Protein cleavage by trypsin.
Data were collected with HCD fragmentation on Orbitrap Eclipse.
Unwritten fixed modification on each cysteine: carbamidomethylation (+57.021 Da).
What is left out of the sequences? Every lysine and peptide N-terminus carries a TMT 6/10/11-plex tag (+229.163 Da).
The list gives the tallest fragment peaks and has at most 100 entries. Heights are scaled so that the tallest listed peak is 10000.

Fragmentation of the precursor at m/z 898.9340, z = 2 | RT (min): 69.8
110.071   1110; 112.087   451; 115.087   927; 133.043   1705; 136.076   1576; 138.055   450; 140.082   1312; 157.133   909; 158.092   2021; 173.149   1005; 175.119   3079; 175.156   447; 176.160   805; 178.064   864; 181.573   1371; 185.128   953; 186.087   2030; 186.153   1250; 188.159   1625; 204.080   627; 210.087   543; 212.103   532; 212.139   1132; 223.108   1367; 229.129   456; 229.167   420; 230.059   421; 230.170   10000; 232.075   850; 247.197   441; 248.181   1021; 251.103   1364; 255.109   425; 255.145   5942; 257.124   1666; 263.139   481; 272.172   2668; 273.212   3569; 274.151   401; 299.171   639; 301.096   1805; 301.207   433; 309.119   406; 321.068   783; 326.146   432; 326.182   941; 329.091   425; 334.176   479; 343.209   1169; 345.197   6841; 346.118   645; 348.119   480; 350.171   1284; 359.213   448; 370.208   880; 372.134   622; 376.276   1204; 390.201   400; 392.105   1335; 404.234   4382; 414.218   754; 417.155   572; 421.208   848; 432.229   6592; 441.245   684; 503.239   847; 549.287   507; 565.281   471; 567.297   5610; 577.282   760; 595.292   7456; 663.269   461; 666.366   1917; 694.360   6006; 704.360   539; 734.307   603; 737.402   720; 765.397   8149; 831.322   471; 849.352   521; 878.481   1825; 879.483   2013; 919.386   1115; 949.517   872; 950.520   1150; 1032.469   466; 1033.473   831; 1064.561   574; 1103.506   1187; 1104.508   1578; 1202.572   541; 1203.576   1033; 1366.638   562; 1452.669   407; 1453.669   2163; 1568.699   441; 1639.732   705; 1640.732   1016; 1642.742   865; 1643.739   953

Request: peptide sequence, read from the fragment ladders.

Precursor neutral mass is 1795.853 Da (m/z 898.9340, charge state 2+).

y series, read from the C-terminus, starting from water plus a proton (19.018):
y1 175.119: +156.101 = R
y2 272.172: +97.053 = P
y3 343.209: +71.037 = A
y4 503.239: +160.030 = C(+57.02)
y5 663.269: +160.030 = C(+57.02)
y6 734.307: +71.038 = A
y8 919.386: +185.079 = possibly A + N, or G + Q
y9 1032.469: +113.083 = L/I
y10 1103.506: +71.037 = A
y11 1202.572: +99.066 = V
y13 1452.669: +250.097 = possibly S + Y
From the last y ion to the whole peptide (MH+): 344.19 = D with the terminal +229.16

With a proton (1.007) as the starting point, the b ladder from the N-terminus reads:
b1 345.197: +344.190 = D with the terminal +229.16
b2 432.229: +87.032 = S
b3 595.292: +163.063 = Y
b4 694.360: +99.068 = V
b5 765.397: +71.037 = A
b6 878.481: +113.084 = L/I
b7 949.517: +71.036 = A

Joining the ladders at b 949.517 and y 734.307: 114.04 = N

The matched peptide reads DSYVAIANACCAPR and has a calculated mass of 1795.855 Da. The masses do not tell L from I, so that choice is not read from the ladders.

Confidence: firm
Explained peaks:
immonium R-NH3	112.087
immonium C(cam)	133.043
immonium Y	136.076
internal-AI-CO	157.133
y1-NH3+	158.092
y1+	175.119
internal-AI	185.128
internal-AN	186.087
internal-AC-CO	204.080
internal-SY-CO	223.108
cleaved tag	230.170
internal-AC	232.075
internal-SY	251.103
y2-NH3+	255.145
internal-ANA	257.124
internal-YV	263.139
y2+	272.172
internal-IAN	299.171
internal-CC	321.068
y3-NH3+	326.182
internal-YVA	334.176
y3+	343.209
b1+	345.197
internal-NAC	346.118
internal-SYV	350.171
internal-AIAN	370.208
internal-ACC	392.105
a2+	404.234
b2-H2O+	414.218
internal-ANAC	417.155
internal-SYVA	421.208
b2+	432.229
y4+	503.239
a3+	567.297
b3-H2O+	577.282
b3+	595.292
y5+	663.269
a4+	666.366
b4+	694.360
y6+	734.307
a5+	737.402
b5+	765.397
y7-NH3+	831.322
b6+	878.481
b6+ isotope	879.483
y8+	919.386
b7+	949.517
y9+	1032.469
y10+	1103.506
y10+ isotope	1104.508
y11+	1202.572
y13+	1452.669